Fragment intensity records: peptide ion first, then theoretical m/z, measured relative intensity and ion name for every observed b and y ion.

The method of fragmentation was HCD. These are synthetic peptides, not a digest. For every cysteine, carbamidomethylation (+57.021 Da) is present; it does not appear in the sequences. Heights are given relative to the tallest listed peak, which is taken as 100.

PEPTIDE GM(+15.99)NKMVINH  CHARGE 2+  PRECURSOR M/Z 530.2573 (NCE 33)
156.077 100 y1
205.064 11 b2
270.120 25 y2
383.204 12 y3
482.272 13 y4
578.242 8 b5
613.313 19 y5
677.311 12 b6

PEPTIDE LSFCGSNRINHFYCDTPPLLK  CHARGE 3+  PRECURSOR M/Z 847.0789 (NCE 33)
147.113 45 y1
201.123 60 b2
260.197 43 y2
470.334 20 y4
567.386 100 y5
643.807 34 b11^2+
668.434 43 y6
695.845 11 y11^2+
717.341 16 b12^2+
783.461 23 y7
798.872 8 b13^2+
922.420 19 b8
936.401 35 b15^2+
943.492 25 y8
944.480 9 y15^2+
986.925 33 b16^2+
1016.507 20 y17^2+
1035.504 21 b9
1096.522 35 y18^2+
1106.555 41 y9
1140.520 11 b19^2+
1149.547 37 b10
1213.573 15 y20^2+
1253.623 20 y10
1286.606 15 b11

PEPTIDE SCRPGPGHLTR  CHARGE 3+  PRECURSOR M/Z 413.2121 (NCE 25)
175.119 14 y1
202.589 3 b3^2+
248.070 8 b2
263.658 65 y4^2+
276.167 30 y2
279.626 9 b5^2+
328.153 3 b6^2+
340.696 25 y6^2+
356.663 11 b7^2+
389.251 97 y3
404.171 19 b3
417.733 34 y8^2+
425.193 49 b8^2+
481.735 8 b9^2+
495.783 100 y9^2+
526.310 27 y4
532.259 5 b10^2+
558.245 43 b5
575.799 30 y10^2+
583.331 36 y5
680.384 4 y6
712.320 50 b7

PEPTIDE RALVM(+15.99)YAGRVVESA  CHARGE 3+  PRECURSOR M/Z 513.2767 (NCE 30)
177.087 40 y2
294.170 31 b5^2+
341.230 7 b3
439.731 11 b8^2+
440.298 41 b4
517.782 13 b9^2+
567.316 13 b10^2+
587.333 27 b5
616.850 29 b11^2+
681.372 100 b12^2+
717.389 28 y7
724.888 36 b13^2+
750.397 15 b6
788.426 12 y8
951.489 15 y9

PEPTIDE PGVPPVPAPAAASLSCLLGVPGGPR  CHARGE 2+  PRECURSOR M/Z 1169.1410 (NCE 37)
155.081 14 b2
175.119 2 y1
254.150 14 b3
329.193 2 y3
351.203 17 b4
448.255 16 b5
483.267 38 y5
547.324 19 b6
582.336 4 y6
639.357 14 y7
715.414 1 b8
752.441 8 y8
811.938 6 y17^2+
865.525 5 y9
895.983 6 y19^2+
994.043 1 y21^2+
1025.556 6 y10
1025.578 6 b12
1042.570 72 y22^2+
1112.588 17 y11
1225.672 8 y12
1225.694 8 b14
1312.704 16 y13
1312.726 16 b15
1383.741 12 y14
1454.778 10 y15
1525.816 4 y16
1622.868 40 y17
1790.958 100 y19
1890.027 5 y20
1987.079 10 y21

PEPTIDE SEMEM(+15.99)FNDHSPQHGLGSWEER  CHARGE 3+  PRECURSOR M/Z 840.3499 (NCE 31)
175.119 21 y1
217.082 98 b2
304.162 46 y2
348.122 18 b3
477.165 18 b4
535.754 54 y9^2+
619.283 10 y4
648.310 35 y11^2+
691.826 35 y12^2+
706.315 10 y5
760.355 41 y13^2+
763.337 55 y6
793.804 10 b13^2+
817.869 18 y14^2+
822.314 17 b14^2+
874.890 41 y15^2+
876.421 26 y7
933.442 100 y8
948.425 57 y16^2+
1021.942 34 y17^2+
1070.501 34 y9
1086.464 18 y18^2+
1151.984 21 y19^2+
1224.430 5 b10
1295.613 34 y11
1382.645 10 y12
1449.541 9 b12

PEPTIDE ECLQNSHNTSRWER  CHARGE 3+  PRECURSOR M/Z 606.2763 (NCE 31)
175.119 19 y1
290.081 22 b2
403.165 3 b3
417.714 5 y6^2+
474.736 12 y7^2+
490.241 4 y3
543.265 22 y8^2+
586.781 46 y9^2+
643.803 90 y10^2+
707.832 90 y11^2+
764.374 100 y12^2+
844.390 8 y13^2+
1084.448 3 b9

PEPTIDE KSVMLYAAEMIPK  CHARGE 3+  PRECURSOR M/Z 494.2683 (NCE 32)
147.113 12 y1
216.134 1 b2
244.166 100 y2
315.203 5 b3
344.689 1 y6^2+
357.250 11 y3
361.699 1 b6^2+
446.243 19 b4
488.290 16 y4
559.327 71 b5
617.333 23 y5
688.370 42 y6
722.391 35 b6
759.407 31 y7
793.428 12 b7
864.465 5 b8
922.470 5 y8
993.507 5 b9
1124.548 2 b10

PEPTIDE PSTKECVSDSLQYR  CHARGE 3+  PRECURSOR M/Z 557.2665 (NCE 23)
175.119 11 y1
185.092 20 b2
233.624 3 y3^2+
286.140 3 b3
290.166 5 y4^2+
333.682 8 y5^2+
338.182 22 y2
352.158 14 b6^2+
391.196 5 y6^2+
401.692 77 b7^2+
434.712 14 y7^2+
445.208 36 b8^2+
466.241 49 y3
484.246 4 y8^2+
502.721 78 b9^2+
543.277 7 b5
546.237 33 b10^2+
579.325 29 y4
602.779 15 b11^2+
666.357 54 y5
666.809 10 b12^2+
692.830 6 y11^2+
703.308 6 b6
743.354 54 y12^2+
781.384 53 y6
786.870 100 y13^2+
802.376 9 b7
868.416 69 y7
967.484 6 y8

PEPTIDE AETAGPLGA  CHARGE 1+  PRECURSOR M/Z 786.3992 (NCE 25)
357.213 100 y4
430.193 14 b5
527.246 4 b6
697.352 47 b8
715.362 5 y8

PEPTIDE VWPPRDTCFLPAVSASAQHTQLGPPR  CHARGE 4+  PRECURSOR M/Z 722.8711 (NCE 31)
175.119 23 y1
286.155 43 b2
369.224 17 y3
426.246 31 y4
539.330 12 y5
539.622 22 y16^3+
552.799 11 y10^2+
596.315 22 y11^2+
631.834 22 y12^2+
667.389 17 y6
675.350 42 y13^2+
724.884 25 y14^2+
751.389 10 b6
760.402 25 y15^2+
768.436 27 y7
808.929 100 y16^2+
865.471 8 y17^2+
868.443 95 y24^3+
905.495 38 y8
1033.554 22 y9
1191.623 22 y11
1262.660 10 y12
1272.619 21 b10
1349.692 15 y13

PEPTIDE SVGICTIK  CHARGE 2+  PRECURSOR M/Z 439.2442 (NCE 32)
147.113 6 y1
187.108 23 b2
244.129 5 b3
260.197 7 y2
317.683 1 y5^2+
346.194 1 y6^2+
357.213 1 b4
361.245 11 y3
395.728 1 y7^2+
521.275 22 y4
634.359 5 y5
691.381 100 y6
790.449 1 y7

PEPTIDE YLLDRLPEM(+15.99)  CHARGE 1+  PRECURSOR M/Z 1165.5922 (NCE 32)
277.155 11 b2
392.149 30 y3
661.367 100 b5
774.451 51 b6
1000.546 52 b8

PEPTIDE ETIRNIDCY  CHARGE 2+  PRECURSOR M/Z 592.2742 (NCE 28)
182.081 43 y1
231.098 7 b2
342.112 50 y2
421.722 2 b7^2+
457.139 9 y3
500.283 7 b4
501.737 3 b8^2+
614.326 8 b5
727.410 27 b6
840.367 13 y6
842.437 100 b7
953.451 17 y7
1002.467 39 b8